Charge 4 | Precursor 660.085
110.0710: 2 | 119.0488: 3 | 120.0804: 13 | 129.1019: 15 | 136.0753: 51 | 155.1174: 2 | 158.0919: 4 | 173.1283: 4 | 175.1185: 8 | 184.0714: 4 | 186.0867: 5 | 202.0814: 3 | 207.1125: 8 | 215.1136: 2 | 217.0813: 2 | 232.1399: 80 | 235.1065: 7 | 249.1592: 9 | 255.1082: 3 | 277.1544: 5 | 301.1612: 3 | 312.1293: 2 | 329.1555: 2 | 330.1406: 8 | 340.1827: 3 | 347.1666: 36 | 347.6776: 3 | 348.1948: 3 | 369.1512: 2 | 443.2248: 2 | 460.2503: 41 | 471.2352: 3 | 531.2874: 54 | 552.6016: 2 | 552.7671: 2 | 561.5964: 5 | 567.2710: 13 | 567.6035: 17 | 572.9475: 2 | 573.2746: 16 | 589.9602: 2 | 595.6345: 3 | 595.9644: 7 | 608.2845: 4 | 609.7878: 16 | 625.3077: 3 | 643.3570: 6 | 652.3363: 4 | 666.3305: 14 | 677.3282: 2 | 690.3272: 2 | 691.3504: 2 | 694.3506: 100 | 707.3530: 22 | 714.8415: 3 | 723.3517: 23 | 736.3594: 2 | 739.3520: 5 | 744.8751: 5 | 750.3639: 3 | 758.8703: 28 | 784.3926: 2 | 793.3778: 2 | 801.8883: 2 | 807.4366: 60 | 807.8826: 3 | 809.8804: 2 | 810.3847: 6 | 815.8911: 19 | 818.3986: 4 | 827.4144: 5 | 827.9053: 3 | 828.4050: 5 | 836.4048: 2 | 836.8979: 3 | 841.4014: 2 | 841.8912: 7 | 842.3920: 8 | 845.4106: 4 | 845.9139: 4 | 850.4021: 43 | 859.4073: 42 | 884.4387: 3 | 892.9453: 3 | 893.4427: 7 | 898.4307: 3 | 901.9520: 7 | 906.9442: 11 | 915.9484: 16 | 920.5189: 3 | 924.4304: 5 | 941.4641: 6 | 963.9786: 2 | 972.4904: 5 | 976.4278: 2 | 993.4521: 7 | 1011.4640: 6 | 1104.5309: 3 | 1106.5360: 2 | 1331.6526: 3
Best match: KNAM[Oxidation]FVPHYNLNANSIIYALN[Deamidated]GR
Conf.: confident, 99%
Could also be: none
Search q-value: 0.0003
Observed mass: 2636.311 Da
Ions assigned: 694.3506 = y6, 232.1399 = y2, 807.4366 = y7, 531.2874 = y5, 136.0753 = Y immonium, 850.4021 = b15-H2O 2+, 859.4073 = b15 2+, 460.2503 = y4, 347.1666 = y3, 758.8703 = b13 2+, 723.3517 = b12 2+, 707.3530 = b6, 815.8911 = b14 2+, 915.9484 = b16 2+, 573.2746 = b15 3+, 609.7878 = b10 2+, 666.3305 = b11 2+, 120.0804 = F immonium, 906.9442 = b16-H2O 2+, 249.1592 = int IY-CO, 175.1185 = y1, 207.1125 = int YA-CO, 330.1406 = y3-NH3, 235.1065 = int YA, 643.3570 = b6-CH4SO, 941.4641 = b8, 972.4904 = b17 2+, 277.1544 = int IY, 924.4304 = b8-NH3, 186.0867 = int NA, 739.3520 = int PHYNLN, 158.0919 = y1-NH3, 184.0714 = int NS-H2O, 608.2845 = b5, 202.0814 = int NS, 347.6776 = y6 2+, 920.5189 = y8, 750.3639 = b13-NH3 2+, 1104.5309 = b9, 471.2352 = b8 2+, 1331.6526 = b11, 625.3077 = int PHYNL, 714.8415 = b12-NH3 2+, 215.1136 = y2-NH3, 110.0710 = H immonium, 677.3282 = y6-NH3, 443.2248 = y4-NH3, 329.1555 = y3-H2O, 963.9786 = b17-NH3 2+, 690.3272 = b6-NH3, 552.7671 = b9 2+

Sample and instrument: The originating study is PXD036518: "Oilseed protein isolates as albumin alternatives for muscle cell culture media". The sample: organism: Glycine max; material: soybean protein isolate; extract: alkaline extraction, acid precipitation, soluble at pH 7.2, ultrafiltration 3 kDa. The digesting enzyme was trypsin. Note that the data were acquired on Orbitrap Exploris 480 with HCD fragmentation.